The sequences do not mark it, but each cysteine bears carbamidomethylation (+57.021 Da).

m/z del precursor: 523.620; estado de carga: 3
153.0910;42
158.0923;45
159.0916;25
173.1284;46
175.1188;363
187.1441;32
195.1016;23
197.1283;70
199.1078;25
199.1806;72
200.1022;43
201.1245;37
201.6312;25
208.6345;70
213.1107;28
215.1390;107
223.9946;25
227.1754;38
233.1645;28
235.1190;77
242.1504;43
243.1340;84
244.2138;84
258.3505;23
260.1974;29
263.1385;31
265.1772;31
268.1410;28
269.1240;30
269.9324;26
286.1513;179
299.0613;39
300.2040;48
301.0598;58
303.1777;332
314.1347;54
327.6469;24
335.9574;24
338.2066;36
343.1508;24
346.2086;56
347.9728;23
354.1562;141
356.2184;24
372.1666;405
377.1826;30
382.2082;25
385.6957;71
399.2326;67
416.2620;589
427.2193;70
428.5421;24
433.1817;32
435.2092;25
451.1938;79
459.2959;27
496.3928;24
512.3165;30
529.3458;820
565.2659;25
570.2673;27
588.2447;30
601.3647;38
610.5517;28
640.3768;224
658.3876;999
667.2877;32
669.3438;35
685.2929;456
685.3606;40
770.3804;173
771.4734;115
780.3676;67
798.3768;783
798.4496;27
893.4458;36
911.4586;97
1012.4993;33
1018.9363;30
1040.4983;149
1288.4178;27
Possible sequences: {"SFHPTDLLEIIQR": 0.99}
Modifications: none; Bond coverage: 9 of 12; From protein: AMP deaminase (EHI_029100, C4M4W7); Location: 808-820; Precursor neutral mass: 1567.838 Da; Stretches of unproven order: S1-H3, P4-T5
Ion assignments: 175.1188 -> y1, 303.1777 -> y2, 416.2620 -> y3, 208.6345 -> y3^2, 529.3458 -> y4, 265.1772 -> y4^2, 658.3876 -> y5, 771.4734 -> y6, 372.1666 -> b3, 570.2673 -> b5, 685.2929 -> b6, 343.1508 -> b6^2, 798.3768 -> b7, 911.4586 -> b8, 1040.4983 -> b9, 158.0923 -> y1-NH3, 286.1513 -> y2-NH3, 399.2326 -> y3-NH3, 512.3165 -> y4-NH3, 640.3768 -> y5-H2O, 354.1562 -> b3-H2O, 667.2877 -> b6-H2O, 780.3676 -> b7-H2O, 893.4458 -> b8-H2O, 770.3804 -> a7, 199.1078 -> int(PT), 199.1806 -> int(LL-CO), 215.1390 -> int(LE-CO), 227.1754 -> int(LL), 235.1190 -> int(HP), 242.1504 -> int(IQ), 243.1340 -> int(LE), 314.1347 -> int(PTD), 338.2066 -> int(LLE-H2O), 356.2184 -> int(LLE), 427.2193 -> int(PTDL), 451.1938 -> int(HPTD), 669.3438 -> int(PTDLLE)

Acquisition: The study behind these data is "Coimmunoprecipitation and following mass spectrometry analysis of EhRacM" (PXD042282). Organism(s): Entamoeba histolytica HM-1:IMSS. DSP crosslinking, anti-HA agarose immunoprecipitation, HA-peptide elution; SP3 cleanup, reduction/alkylation, on-bead trypsin digestion; nanoLC C18 reverse-phase, Orbitrap Fusion Lumos DDA with HCD; Mascot/Scaffold search. Experimental condition: strain: HM-1:IMSS; material: trophozoites; genotype: HA-EhRacM overexpression; treatment: DSP crosslinking; medium: BIS medium; extract: anti-HA co-immunoprecipitation eluate. Enzyme used for proteolysis: trypsin. Spectra were acquired on Orbitrap Fusion Lumos.